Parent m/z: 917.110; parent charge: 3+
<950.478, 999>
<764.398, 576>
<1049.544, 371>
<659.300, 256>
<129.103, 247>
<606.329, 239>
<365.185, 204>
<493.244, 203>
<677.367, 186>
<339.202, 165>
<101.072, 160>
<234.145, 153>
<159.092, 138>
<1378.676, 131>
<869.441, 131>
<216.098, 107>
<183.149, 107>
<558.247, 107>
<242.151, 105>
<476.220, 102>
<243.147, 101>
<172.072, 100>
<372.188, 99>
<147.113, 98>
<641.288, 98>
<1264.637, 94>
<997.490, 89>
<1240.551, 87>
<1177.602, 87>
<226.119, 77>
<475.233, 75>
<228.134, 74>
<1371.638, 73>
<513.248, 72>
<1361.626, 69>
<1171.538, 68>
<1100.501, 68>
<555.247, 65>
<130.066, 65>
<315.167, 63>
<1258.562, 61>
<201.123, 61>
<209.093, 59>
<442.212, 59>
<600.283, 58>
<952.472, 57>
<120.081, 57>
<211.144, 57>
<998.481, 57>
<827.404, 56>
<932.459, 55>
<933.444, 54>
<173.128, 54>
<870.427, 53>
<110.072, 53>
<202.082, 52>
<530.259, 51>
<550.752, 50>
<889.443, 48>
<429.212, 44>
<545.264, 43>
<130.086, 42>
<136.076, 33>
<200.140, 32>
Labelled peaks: 147.113 -> y1+ | 234.145 -> y2+ | 365.185 -> y3+ | 493.244 -> y4+ | 606.329 -> y5+ | 677.367 -> y6+ | 764.398 -> y7+ | 950.478 -> y8+ | 1049.544 -> y9+ | 1177.602 -> y10+ | 1264.637 -> y11+ | 1378.676 -> y12+ | 243.147 -> b2+ | 372.188 -> b3+ | 429.212 -> b4+ | 558.247 -> b5+ | 659.300 -> b6+ | 869.441 -> b8+ | 997.490 -> b9+ | 1100.501 -> b10+ | 550.752 -> b10++ | 1171.538 -> b11+ | 1258.562 -> b12+ | 129.103 -> y1-H2O+ | 130.086 -> y1-NH3+ | 475.233 -> y4-H2O+ | 476.220 -> y4-NH3+ | 932.459 -> y8-H2O+ | 933.444 -> y8-NH3+ | 226.119 -> b2-NH3+ | 641.288 -> b6-H2O+ | 1240.551 -> b12-H2O+ | 530.259 -> a5+ | 173.128 -> internal SL-CO | 183.149 -> internal PL-CO | 200.140 -> internal LN-CO | 201.123 -> internal SL | 202.082 -> internal NS | 211.144 -> internal PL | 216.098 -> internal SQ | 228.134 -> internal LN | 242.151 -> internal LQ | 315.167 -> internal KEG | 339.202 -> internal PLQ | 442.212 -> internal PLQC | 513.248 -> internal PLQCA | 600.283 -> internal PLQCAS | 101.072 -> imm. Q | 159.092 -> imm. W
Peptide candidates:
* NKEGETPLQCASLNSQVWSALQMSK, probability 0.99
Modified residues: none
Calculated monoisotopic mass: 2748.3211 Da
Backbone bonds with an ion: 22 of 24
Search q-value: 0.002
Protein: Histone-lysine N-methyltransferase EHMT1 (EHMT1, Q9H9B1)
Organism: Homo sapiens
Neutral mass: 2748.308 Da
Residues the ladder does not order: N1-K2, P7-L8

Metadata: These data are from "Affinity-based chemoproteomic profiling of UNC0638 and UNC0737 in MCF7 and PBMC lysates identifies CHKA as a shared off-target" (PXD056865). This sample is of Homo sapiens origin. Conditions of this sample: strain: MCF7; material: whole cell lysate; extract: affinity pull-down on immobilised UNC0965 (biotinylated UNC0638). Proteolysis was carried out with trypsin. Data were collected on Q Exactive. These are deconvoluted peaks, so an ion of higher charge, the precursor included, can appear at its 1+ m/z.